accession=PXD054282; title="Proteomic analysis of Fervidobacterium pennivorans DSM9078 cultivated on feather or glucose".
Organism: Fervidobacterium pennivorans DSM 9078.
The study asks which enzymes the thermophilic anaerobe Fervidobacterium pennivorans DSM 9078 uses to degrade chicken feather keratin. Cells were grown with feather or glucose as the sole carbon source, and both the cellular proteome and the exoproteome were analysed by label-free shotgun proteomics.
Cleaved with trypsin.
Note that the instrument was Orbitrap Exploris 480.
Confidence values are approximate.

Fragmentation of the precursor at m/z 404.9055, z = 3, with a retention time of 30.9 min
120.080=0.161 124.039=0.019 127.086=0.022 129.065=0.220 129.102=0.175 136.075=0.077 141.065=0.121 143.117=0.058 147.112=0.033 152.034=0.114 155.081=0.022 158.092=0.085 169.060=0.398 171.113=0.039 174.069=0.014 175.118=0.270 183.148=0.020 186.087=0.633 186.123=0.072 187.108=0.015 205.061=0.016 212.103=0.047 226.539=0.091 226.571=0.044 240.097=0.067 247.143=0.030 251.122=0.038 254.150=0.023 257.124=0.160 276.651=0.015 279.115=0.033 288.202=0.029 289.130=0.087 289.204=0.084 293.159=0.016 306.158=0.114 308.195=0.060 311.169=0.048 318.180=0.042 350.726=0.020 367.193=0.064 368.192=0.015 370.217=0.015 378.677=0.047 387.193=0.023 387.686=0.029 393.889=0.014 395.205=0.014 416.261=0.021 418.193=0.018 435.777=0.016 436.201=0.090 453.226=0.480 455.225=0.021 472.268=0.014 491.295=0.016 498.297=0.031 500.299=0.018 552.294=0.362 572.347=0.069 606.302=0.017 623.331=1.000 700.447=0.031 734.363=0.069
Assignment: NVEAVKGVLQR (fairly high, 90%)
Molecular formula: C52H93N17O16 | Precursor error: -3.3 ppm | Share of listed intensity explained: 11% | Bonds covered: 6 of 10 | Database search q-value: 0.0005 | From protein: Probable chemoreceptor glutamine deamidase CheD (cheD, H9U9Y9) | Organism: Fervidobacterium pennivorans | Precursor neutral mass: 1211.695 Da
Assignments: 175.12 -> y1 | 158.09 -> y1-NH3 | 186.12 -> a2 | 572.35 -> y5 | 700.45 -> y6 | 498.30 -> y4-NH3 | 416.26 -> y3 | 350.73 -> y6++ | 500.30 -> y9++ | 491.30 -> y9-H2O++ | 435.78 -> y8++